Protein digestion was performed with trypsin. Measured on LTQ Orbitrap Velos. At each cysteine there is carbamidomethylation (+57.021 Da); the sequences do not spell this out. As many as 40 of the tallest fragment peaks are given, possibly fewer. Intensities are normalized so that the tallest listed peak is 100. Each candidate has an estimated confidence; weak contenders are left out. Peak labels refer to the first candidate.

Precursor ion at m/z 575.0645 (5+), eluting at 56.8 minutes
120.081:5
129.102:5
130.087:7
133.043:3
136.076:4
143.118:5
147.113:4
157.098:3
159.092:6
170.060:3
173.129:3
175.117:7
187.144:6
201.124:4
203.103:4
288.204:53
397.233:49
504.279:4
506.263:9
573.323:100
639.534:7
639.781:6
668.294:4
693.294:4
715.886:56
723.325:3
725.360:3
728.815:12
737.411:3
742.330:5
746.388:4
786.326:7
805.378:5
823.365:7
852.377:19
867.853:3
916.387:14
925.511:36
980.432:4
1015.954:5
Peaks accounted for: 175.117 -> y1 +R, 668.294 -> y4 +WCF, 693.294 -> y11^2+, 728.815 -> y12^2+ +A, 786.326 -> y13^2+ +D, 867.853 -> y14^2+ +Y, 916.387 -> y15^2+ +P, 980.432 -> y16^2+ +K, 1015.954 -> y17^2+ +A, 723.325 -> y18^3+ +H, 742.330 -> y19^3+ +G, 823.365 -> y21^3+ +GW, 852.377 -> y22^3+ +S, 203.103 -> b2 +TT, 120.081 -> imm F, 133.043 -> imm C(cam), 136.076 -> imm Y, 159.092 -> imm W
Putative peptide: TTISGWGHAKPYDAGSRGCAEWCFR via the M+1 peak
ID confidence: almost certain, 99%
Chemical formula: C125H180N38O37S2
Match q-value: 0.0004
Order taken from the database: G5-W6, G15-E21, W22-F24